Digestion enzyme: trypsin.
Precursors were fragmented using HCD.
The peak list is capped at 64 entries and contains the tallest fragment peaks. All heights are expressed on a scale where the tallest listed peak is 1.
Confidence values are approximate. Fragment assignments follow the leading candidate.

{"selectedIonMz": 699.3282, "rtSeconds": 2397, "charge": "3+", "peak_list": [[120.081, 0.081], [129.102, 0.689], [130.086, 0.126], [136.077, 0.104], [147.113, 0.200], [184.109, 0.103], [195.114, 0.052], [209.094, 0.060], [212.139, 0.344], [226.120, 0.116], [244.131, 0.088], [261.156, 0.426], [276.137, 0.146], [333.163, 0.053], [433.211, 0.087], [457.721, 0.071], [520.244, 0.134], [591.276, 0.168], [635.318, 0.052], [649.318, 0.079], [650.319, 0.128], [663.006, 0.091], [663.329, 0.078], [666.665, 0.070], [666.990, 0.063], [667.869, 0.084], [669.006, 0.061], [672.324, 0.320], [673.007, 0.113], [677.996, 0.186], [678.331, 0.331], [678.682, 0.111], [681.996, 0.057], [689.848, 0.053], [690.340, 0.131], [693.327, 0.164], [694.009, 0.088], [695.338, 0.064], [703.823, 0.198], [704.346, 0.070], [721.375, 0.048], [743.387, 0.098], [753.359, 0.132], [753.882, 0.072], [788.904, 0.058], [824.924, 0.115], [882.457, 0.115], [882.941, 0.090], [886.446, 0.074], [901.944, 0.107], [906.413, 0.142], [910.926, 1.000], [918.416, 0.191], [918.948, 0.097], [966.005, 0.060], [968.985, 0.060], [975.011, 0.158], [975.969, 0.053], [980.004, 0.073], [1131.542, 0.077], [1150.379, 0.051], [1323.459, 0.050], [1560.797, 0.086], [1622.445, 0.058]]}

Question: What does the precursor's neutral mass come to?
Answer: 2094.963 Da = 3 × (m/z − 1.00728).

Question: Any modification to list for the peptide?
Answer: Yes. The peptide carries the following: oxidation on M1.

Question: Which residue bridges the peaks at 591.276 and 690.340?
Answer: The difference is 99.064, which corresponds to valine (V), residue mass 99.068.

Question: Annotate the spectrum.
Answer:
147.11,y1+ +K
261.16,y2+ +N
433.21,y4+ +GD
591.28,y6+ +AS
690.34,y7+ +V
906.41,y9+ +SE
910.93,y16++
650.32,y17+++ +K
276.14,b2+ +M[+15.9949]K
333.16,b3+ +G
703.82,b11++
753.36,b12++ +V
918.42,b16++
129.10,y1-H2O+
130.09,y1-NH3+
244.13,y2-NH3+
672.32,y7-H2O+
212.14,b2-CH4SO+
678.00,p-CH4SO+++
693.33,p-H2O+++
120.08,imm(F)
136.08,imm(Y)
678.33,p-CH4SO+++ isotope

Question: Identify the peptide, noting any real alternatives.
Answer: M[+15.9949]KGDYFRYLSEVASGDNK
Match probability: 99%